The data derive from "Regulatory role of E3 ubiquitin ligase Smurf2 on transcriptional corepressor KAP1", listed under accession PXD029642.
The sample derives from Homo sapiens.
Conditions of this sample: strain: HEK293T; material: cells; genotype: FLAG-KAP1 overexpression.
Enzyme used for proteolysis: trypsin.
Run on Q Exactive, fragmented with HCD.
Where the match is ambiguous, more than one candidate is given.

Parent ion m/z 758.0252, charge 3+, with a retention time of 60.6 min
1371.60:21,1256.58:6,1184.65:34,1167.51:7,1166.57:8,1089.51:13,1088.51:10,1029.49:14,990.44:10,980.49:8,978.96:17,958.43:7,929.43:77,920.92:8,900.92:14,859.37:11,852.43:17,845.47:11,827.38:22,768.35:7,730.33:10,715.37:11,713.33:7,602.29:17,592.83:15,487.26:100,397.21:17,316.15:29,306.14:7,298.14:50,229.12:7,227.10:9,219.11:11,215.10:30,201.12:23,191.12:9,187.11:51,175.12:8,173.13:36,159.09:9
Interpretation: DVTVGFTQEEWQHLDPSQR 99%
Molecular formula: C99H146N28O34; Precursor error: -0.8 ppm; Share of listed intensity explained: 75%; Bonds covered: 12 of 18; Measured neutral mass: 2271.054 Da; Order not shown by the fragments: D1-V2, T7-E10, P16-Q18
Identified fragments: 487.26 y4 | 929.43 y15++ | 187.11 a2 | 298.14 b3-H2O | 173.13 int VT-CO | 215.10 b2 | 316.15 b3 | 201.12 int VT | 827.38 y13++ | 852.43 y7 | 602.29 y5 | 978.96 y16++ | 397.21 b4-H2O | 1029.49 y17++ | 900.92 y14++ | 715.37 y6 | 159.09 imm. W | 1166.57 y9 | 920.92 y15-NH3++ | 980.49 y8 | 175.12 y1 | 229.12 int LD | 306.14 int GFT | 768.35 y12-NH3++